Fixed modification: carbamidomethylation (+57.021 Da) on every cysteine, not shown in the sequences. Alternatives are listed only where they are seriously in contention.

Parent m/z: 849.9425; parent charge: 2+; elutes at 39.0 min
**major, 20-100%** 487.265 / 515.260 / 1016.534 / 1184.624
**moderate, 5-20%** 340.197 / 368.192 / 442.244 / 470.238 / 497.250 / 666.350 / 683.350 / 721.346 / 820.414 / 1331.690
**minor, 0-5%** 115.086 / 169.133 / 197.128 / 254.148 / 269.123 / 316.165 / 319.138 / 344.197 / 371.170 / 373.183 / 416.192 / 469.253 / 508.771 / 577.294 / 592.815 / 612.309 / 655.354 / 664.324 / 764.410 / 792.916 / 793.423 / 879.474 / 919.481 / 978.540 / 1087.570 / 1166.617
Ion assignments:
- y(14), 1184.624
- b(6), 515.260
- a(6), 487.265
- y(12), 1016.534
- b(5), 368.192
- y(15), 1331.690
- y(15)^2, 666.350
- a(5), 340.197
- y(9), 721.346
- b(8), 683.350
- b(6)-18, 497.250
- y(10), 820.414
- y(13), 1087.570
- y(14)^2, 592.815
- y(12)^2, 508.771
- y(17)^2, 764.410
- int PV-28, 169.133
- a(8), 655.354
- y(14)-18, 1166.617
- b(4), 269.123
- y(7), 577.294
- int PV, 197.128
- y(8), 664.324
- int FPA, 316.165
- int GPV, 254.148
- y(18)^2 iso1, 793.423
- b(7), 612.309
- int PVF, 344.197
- b(10), 879.474
- y(18)^2, 792.916
- y(11), 919.481
- b(11), 978.540
Top candidate: GGGPVFPAPVVGSGGATSGK
Match probability: 99%
Molecular formula: C75H119N21O24
Calculated mass: 1697.8737 Da
Intensity explained: 91%
Bond coverage: 12 of 19
Neutral mass: 1697.870 Da
Stretches of unproven order: G14-K20

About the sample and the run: The sample: run type: standard. The method of fragmentation was HCD. Origin: chemical peptide synthesis.